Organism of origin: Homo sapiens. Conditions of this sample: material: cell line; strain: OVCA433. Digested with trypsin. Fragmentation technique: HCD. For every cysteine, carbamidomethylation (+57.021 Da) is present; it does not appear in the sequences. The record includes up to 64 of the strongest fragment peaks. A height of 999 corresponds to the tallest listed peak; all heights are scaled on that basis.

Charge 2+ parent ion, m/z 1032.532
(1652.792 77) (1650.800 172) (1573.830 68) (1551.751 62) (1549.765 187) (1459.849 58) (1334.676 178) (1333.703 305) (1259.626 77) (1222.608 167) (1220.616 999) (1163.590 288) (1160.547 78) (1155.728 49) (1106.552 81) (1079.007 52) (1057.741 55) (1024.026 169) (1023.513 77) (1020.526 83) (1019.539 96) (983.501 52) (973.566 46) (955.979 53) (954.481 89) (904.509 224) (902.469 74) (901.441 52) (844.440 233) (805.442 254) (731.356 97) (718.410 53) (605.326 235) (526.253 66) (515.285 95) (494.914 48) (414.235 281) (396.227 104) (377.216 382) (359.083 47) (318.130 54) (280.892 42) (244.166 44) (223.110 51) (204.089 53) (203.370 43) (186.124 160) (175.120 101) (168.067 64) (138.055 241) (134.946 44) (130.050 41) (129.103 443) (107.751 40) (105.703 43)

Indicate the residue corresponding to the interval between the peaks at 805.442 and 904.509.
Between the peaks lies a gap of 99.067, matching valine (V), for which the residue mass is 99.068.

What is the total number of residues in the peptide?
The peptide is 20 residues long.

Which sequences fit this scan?
1. VGKETSELGGSDVSILDTTR - very strong

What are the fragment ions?
| m/z | ion |
|---|---|
| 175.120 | y1+ |
| 377.216 | y3+ |
| 605.326 | y5+ |
| 718.410 | y6+ |
| 805.442 | y7+ |
| 904.509 | y8+ |
| 1019.539 | y9+ |
| 1106.552 | y10+ |
| 1163.590 | y11+ |
| 1220.616 | y12+ |
| 1333.703 | y13+ |
| 1549.765 | y15+ |
| 1650.800 | y16+ |
| 954.481 | y18++ |
| 414.235 | b4+ |
| 515.285 | b5+ |
| 731.356 | b7+ |
| 844.440 | b8+ |
| 1160.547 | b12+ |
| 1259.626 | b13+ |
| 396.227 | b4-H2O+ |
| 129.103 | a2+ |
| 1023.513 | precursor-H2O++ |
| 1024.026 | precursor-NH3++ |
| 186.124 | internal GK |
| 318.130 | internal ETS |

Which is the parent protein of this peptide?
E3 ubiquitin-protein ligase RNF213 (RNF213, Q63HN8), residues 3515 to 3534.

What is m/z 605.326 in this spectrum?
The ion at m/z 605.326 is y5+, corresponding to the last 5 residues (LDTTR), charge 1+.